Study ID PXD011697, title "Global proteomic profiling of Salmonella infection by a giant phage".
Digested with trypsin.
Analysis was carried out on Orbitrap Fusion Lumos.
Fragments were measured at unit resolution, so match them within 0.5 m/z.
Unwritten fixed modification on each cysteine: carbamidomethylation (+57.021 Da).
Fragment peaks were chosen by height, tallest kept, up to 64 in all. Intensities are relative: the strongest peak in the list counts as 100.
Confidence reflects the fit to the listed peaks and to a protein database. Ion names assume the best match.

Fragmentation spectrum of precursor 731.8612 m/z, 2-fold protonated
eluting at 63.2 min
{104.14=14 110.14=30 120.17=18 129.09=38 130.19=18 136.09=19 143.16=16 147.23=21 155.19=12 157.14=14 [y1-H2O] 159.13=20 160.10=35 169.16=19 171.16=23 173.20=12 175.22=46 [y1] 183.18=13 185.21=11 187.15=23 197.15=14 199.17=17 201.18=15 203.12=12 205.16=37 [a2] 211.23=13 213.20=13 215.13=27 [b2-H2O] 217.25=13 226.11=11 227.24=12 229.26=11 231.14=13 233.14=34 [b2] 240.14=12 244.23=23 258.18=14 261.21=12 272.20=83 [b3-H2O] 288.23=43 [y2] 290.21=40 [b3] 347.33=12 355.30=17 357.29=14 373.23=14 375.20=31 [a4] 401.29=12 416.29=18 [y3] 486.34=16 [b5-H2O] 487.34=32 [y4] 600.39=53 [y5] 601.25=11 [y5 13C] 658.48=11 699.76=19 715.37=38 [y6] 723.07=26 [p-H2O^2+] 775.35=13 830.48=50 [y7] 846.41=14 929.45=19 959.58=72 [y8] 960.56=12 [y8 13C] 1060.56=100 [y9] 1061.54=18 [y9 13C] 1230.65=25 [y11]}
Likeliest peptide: MTGLTEDDLAQIR
Assignment confidence: 0.99
Modifications: none; Calculated mass: 1461.7133 Da; Error: -3.8 ppm; Intensity explained: 54%; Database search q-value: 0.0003